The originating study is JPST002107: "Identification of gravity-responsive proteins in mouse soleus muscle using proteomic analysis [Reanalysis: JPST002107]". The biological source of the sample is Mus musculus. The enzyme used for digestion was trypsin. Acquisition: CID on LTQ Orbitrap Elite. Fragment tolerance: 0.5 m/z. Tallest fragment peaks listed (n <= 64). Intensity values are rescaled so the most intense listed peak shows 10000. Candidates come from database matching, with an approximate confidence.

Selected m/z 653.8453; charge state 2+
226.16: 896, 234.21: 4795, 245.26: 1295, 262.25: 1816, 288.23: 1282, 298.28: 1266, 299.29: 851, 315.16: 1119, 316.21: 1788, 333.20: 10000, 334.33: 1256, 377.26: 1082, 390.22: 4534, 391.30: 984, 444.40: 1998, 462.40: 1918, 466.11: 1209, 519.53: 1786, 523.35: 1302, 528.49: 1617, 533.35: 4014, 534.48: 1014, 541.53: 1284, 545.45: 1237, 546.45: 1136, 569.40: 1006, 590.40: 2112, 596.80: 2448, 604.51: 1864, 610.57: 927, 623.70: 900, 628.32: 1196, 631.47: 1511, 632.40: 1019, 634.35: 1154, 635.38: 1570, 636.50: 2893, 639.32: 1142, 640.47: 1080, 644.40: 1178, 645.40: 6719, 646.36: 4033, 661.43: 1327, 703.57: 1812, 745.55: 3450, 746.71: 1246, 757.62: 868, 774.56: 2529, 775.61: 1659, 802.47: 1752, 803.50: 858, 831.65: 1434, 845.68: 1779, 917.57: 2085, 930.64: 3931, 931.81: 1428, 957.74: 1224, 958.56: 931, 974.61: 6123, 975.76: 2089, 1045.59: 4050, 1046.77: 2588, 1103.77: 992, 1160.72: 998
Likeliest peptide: NFDK(+57.02)VLAEWK (confidence 0.75)
Measured neutral mass: 1305.676 Da
Interpreted peaks:
y2 333.20
y3 462.40
y4 533.35
y6 745.55
y7 930.64
y7++ 466.11
y8 1045.59
y8++ 523.35
b2 262.25
b3 377.26
b5 661.43
b6 774.56
b7 845.68
b8 974.61
b9 1160.72
b2-NH3 245.26
b5-NH3 644.40
a2 234.21
y4 iso1 534.48
y6 iso1 746.71
y7 iso1 931.81
b8 iso1 975.76
y8 iso1 1046.77